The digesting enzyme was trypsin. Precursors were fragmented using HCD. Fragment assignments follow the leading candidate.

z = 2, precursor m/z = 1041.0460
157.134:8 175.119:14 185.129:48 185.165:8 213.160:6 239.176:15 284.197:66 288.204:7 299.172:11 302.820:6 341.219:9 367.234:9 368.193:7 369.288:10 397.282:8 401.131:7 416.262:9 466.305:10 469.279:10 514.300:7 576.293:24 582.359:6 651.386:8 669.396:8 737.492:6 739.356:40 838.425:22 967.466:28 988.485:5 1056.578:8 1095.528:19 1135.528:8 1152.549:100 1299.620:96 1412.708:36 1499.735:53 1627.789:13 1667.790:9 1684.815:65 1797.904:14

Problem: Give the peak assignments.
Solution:
157.134: a2
175.119: y1
185.129: b2
185.165: internal VI-CO
213.160: internal VI
284.197: b3
288.204: y2
299.172: internal IGQ
341.219: internal AVIG
369.288: a4
397.282: b4
416.262: y3
576.293: y4
582.359: b6
651.386: b7-H2O
669.396: b7
739.356: y5
838.425: y6
967.466: y7
1095.528: y8
1135.528: y9-NH3
1152.549: y9
1299.620: y10
1412.708: y11
1499.735: y12
1627.789: y13
1667.790: y14-NH3
1684.815: y14
1797.904: y15

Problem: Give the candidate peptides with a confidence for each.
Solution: IAVIGQSLFGQEVYC[+57.0215]QLR
Conf.: 0.99
Runners-up: n/a

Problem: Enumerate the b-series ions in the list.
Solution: b2, b3, b4, b6 and b7.